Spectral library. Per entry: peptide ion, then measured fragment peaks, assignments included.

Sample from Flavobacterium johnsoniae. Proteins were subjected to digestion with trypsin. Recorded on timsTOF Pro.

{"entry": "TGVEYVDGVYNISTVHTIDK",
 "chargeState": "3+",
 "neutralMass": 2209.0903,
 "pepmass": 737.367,
 "mz_array": [258.145, 278.111, 343.198, 360.196, 369.166, 387.187, 390.200, 393.206, 397.222, 435.192, 476.269, 489.174, 507.270, 522.255, 550.252, 569.787, 599.297, 614.320, 635.328, 646.846, 678.684, 685.020, 695.378, 723.885, 724.386, 732.375, 744.358, 761.344, 764.366, 772.879, 782.901, 813.446, 821.934, 831.438, 833.001, 874.374, 900.472, 902.482, 903.940, 912.969, 921.442, 953.449, 963.995, 1013.581, 1026.501, 1056.027, 1085.535, 1127.602, 1180.562, 1197.539, 1243.648, 1291.681, 1299.601, 1545.754, 1561.787, 1562.764, 1563.791, 1660.865, 1823.927, 1936.995, 1952.961, 2034.977, 2054.063, 2210.075],
 "intensity_array": [5, 4, 5, 3, 5, 18, 3, 4, 5, 5, 7, 4, 4, 8, 18, 3, 3, 8, 3, 5, 3, 6, 4, 5, 13, 6, 3, 5, 9, 7, 4, 7, 3, 9, 5, 3, 10, 12, 4, 5, 6, 4, 3, 9, 4, 3, 4, 20, 3, 4, 4, 9, 6, 4, 32, 6, 9, 38, 51, 10, 100, 8, 5, 13],
 "ann": ["b3", "", "", "", "", "b4", "", "", "", "", "y4", "", "", "a5", "b5", "", "", "", "", "", "", "", "y12++", "y13++", "", "", "", "", "", "y14-NH3++", "", "y7", "y15-H2O++", "", "", "", "y8", "", "y16-NH3++", "", "", "", "", "y9", "y18++", "", "", "y10", "", "b11", "", "", "", "", "y14", "", "", "y15", "y16", "", "y17", "y18-NH3", "", ""]}
How sure: 0.99

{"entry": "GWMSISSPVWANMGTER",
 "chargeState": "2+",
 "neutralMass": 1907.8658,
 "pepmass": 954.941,
 "mz_array": [219.075, 286.158, 330.154, 383.139, 390.166, 406.216, 417.159, 426.213, 427.242, 445.175, 462.182, 505.195, 510.279, 530.258, 539.251, 557.250, 559.245, 575.264, 583.219, 584.125, 592.254, 600.254, 618.233, 629.314, 636.217, 646.233, 654.333, 661.262, 661.387, 662.302, 680.380, 696.290, 707.313, 721.335, 731.319, 749.324, 751.408, 765.335, 767.876, 778.361, 810.401, 822.928, 833.377, 834.863, 854.884, 905.411, 924.912, 928.451, 947.447, 957.982, 964.432, 968.430, 978.449, 1009.650, 1051.468, 1160.540, 1224.645, 1247.588, 1334.609, 1535.733, 1889.857, 1891.881, 1908.879, 2212.956],
 "intensity_array": [4, 4, 4, 4, 7, 5, 4, 8, 4, 4, 36, 4, 4, 6, 5, 19, 5, 12, 6, 6, 6, 5, 9, 4, 5, 5, 5, 5, 4, 15, 4, 11, 18, 4, 10, 31, 4, 4, 15, 33, 6, 4, 4, 5, 6, 4, 7, 6, 5, 7, 26, 6, 4, 5, 5, 63, 5, 22, 41, 12, 9, 26, 100, 9],
 "ann": ["", "", "", "", "", "", "", "", "", "", "b4", "", "", "", "", "b5-H2O", "", "b5", "", "", "", "", "", "", "", "", "", "", "", "b6", "", "", "y6", "a7", "b7-H2O", "b7", "", "", "y14++", "y7", "", "", "y15++", "", "", "", "", "", "", "", "y8", "", "", "", "", "y10", "", "y11", "y12", "", "", "", "precursor", ""]}
How sure: 0.99

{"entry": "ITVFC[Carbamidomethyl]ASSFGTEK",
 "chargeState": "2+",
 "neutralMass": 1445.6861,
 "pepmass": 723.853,
 "mz_array": [246.067, 256.165, 296.196, 314.211, 345.104, 402.271, 407.167, 408.187, 416.172, 433.280, 434.231, 466.188, 471.678, 477.786, 478.290, 504.238, 531.312, 538.733, 553.236, 557.801, 581.288, 633.265, 643.419, 668.334, 688.288, 692.321, 695.368, 703.870, 704.988, 715.847, 742.485, 750.006, 755.354, 771.366, 826.392, 857.513, 883.426, 900.471, 938.457, 954.561, 985.444, 986.428, 987.412, 988.415, 1029.457, 1058.444, 1059.418, 1064.436, 1116.584, 1125.488, 1133.497, 1135.516, 1142.658, 1185.605, 1190.556, 1199.429, 1219.438, 1232.557, 1233.576, 1299.632, 1447.704, 1450.752, 1657.677, 1730.856],
 "intensity_array": [10, 7, 23, 7, 14, 8, 14, 7, 11, 9, 19, 11, 7, 9, 22, 16, 7, 8, 10, 11, 16, 8, 36, 20, 9, 13, 7, 7, 7, 7, 13, 8, 62, 9, 69, 12, 7, 7, 8, 79, 11, 71, 20, 49, 11, 16, 18, 9, 10, 7, 100, 7, 13, 27, 11, 10, 19, 25, 12, 20, 53, 10, 16, 28],
 "ann": ["", "", "b3-H2O", "b3", "", "", "", "", "", "", "y4", "", "", "", "", "", "", "", "", "", "y5", "", "", "y6", "", "", "", "", "", "", "", "", "y7", "", "y8", "", "", "", "", "", "", "y9", "", "", "", "", "", "", "", "", "y10", "", "", "", "", "", "", "y11", "", "", "", "", "", ""]}
How sure: 0.99

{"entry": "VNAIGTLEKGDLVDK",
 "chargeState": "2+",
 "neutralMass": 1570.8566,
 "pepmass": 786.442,
 "mz_array": [262.140, 285.153, 354.832, 361.208, 411.246, 439.232, 441.195, 456.871, 457.274, 474.297, 492.790, 506.309, 540.289, 565.309, 588.323, 612.369, 621.841, 630.355, 633.835, 642.346, 646.340, 648.356, 651.368, 675.791, 679.878, 680.384, 701.356, 710.350, 713.878, 714.729, 719.431, 737.397, 741.492, 741.884, 749.356, 757.383, 777.429, 777.915, 788.654, 798.372, 814.447, 852.464, 879.428, 885.505, 903.454, 913.496, 1016.556, 1025.455, 1086.511, 1086.866, 1097.588, 1120.627, 1174.638, 1212.658, 1252.676, 1287.727, 1298.579, 1358.746, 1483.766, 1571.490, 1571.866, 1575.872, 1842.858, 1903.875],
 "intensity_array": [5, 5, 1, 2, 1, 2, 1, 2, 1, 3, 2, 2, 1, 2, 2, 2, 2, 1, 1, 3, 6, 1, 3, 1, 3, 5, 1, 2, 3, 2, 2, 2, 2, 2, 2, 2, 4, 2, 1, 1, 1, 1, 2, 3, 2, 2, 3, 2, 2, 3, 2, 2, 9, 3, 2, 4, 1, 1, 9, 2, 100, 5, 3, 6],
 "ann": ["y2", "b3", "", "y3", "", "", "", "", "y4-NH3", "y4", "", "", "", "", "", "", "", "", "", "", "y6", "", "", "", "y13++", "", "", "", "", "", "", "", "", "", "", "", "precursor-H2O++", "precursor-NH3++", "", "", "", "", "", "", "", "", "y9", "", "", "", "", "", "y11", "", "", "y12", "", "y13", "", "", "precursor", "", "", ""]}
How sure: 0.99